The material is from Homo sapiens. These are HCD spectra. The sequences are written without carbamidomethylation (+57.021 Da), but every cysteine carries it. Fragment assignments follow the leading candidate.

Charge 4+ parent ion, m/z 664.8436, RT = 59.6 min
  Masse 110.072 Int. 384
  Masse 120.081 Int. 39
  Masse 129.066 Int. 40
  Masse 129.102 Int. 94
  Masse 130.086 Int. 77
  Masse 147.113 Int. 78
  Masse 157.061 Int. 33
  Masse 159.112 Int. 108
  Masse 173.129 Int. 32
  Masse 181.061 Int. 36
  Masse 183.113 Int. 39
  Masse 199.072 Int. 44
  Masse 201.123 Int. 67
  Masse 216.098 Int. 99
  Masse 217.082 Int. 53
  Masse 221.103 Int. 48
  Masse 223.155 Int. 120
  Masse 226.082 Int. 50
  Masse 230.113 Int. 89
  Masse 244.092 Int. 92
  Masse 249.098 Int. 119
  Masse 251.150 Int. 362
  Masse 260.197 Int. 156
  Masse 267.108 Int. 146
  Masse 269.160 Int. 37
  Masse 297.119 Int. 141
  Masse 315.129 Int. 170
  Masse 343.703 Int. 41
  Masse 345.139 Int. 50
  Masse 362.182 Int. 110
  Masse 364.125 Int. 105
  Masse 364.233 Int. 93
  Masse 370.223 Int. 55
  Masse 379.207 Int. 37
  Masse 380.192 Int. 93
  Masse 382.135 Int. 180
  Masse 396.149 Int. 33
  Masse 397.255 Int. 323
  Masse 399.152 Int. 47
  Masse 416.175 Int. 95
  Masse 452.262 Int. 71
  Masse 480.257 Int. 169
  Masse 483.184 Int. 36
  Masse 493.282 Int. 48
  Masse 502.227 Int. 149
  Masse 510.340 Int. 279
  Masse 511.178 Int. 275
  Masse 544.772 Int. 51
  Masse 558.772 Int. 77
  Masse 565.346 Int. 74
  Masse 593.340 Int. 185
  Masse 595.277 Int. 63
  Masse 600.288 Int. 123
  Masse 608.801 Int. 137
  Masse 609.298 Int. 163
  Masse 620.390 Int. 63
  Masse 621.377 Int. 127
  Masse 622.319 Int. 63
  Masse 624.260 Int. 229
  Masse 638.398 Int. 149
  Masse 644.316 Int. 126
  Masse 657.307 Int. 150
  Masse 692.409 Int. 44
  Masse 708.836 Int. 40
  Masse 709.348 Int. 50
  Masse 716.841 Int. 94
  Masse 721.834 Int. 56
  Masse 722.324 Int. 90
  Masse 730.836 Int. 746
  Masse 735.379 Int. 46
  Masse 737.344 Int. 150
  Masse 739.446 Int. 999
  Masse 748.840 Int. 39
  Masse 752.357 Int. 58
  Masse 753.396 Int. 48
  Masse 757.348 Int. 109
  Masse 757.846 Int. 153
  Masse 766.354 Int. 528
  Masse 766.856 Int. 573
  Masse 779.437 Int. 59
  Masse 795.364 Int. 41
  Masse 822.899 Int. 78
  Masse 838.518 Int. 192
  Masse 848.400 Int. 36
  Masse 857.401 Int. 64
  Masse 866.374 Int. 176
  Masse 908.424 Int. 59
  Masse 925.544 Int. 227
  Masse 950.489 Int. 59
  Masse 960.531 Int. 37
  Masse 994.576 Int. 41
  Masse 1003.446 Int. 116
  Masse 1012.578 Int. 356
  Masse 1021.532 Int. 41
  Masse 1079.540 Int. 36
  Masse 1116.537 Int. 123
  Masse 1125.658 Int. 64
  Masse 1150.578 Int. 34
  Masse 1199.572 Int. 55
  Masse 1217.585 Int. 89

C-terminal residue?
K (lysine).

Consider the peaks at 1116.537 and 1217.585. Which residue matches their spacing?
The match is threonine (T): gap 101.048, residue mass 101.048.

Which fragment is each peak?
y_1+ (147.113), y_2+ (260.197), y_3+ (397.255), y_4+ (510.340), y_5+ (638.398), y_6+ (739.446), y_6++ (370.223), y_7+ (838.518), y_8+ (925.544), y_9+ (1012.578), y_10+ (1125.658), b_3+ (382.135), b_4+ (511.178), b_5+ (624.260), b_6+ (737.344), b_8+ (1003.446), b_8++ (502.227), b_9+ (1116.537), b_9++ (558.772), b_10+ (1217.585), b_10++ (609.298), b_12++ (730.836), b_13++ (766.354), b_14++ (822.899), y_1-H2O+ (129.102), y_1-NH3+ (130.086), y_5-NH3+ (621.377), y_9-H2O+ (994.576), b_3-H2O+ (364.125), b_10-H2O+ (1199.572), b_10-H2O++ (600.288), b_11-H2O++ (657.307), b_12-H2O++ (721.834), b_12-NH3++ (722.324), b_13-H2O++ (757.348), b_13-NH3++ (757.846), b_15-H2O++ (857.401), a_2+ (217.082), a_4+ (483.184), a_6+ (709.348), int(LS-CO) (173.129), int(LS-H2O) (183.113), int(LS) (201.123), int(TN) (216.098), int(HL-CO) (223.155), int(NE-H2O) (226.082), int(TQ) (230.113), int(NE) (244.092), int(EH-H2O) (249.098), int(HL) (251.150), int(EH) (267.108), int(NEA-H2O) (297.119), int(NEA) (315.129), int(TNE) (345.139), int(HEL-H2O) (362.182), int(LHL) (364.233), int(QLH) (379.207), int(HEL) (380.192), int(EHE) (396.149), int(TNEA) (416.175), int(TQLH) (480.257), imm. H (110.072), b_13++ M+1 (766.856)

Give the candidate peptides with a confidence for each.
DEHELLEHLTNEALSSVTQLHLK (prob. 99%)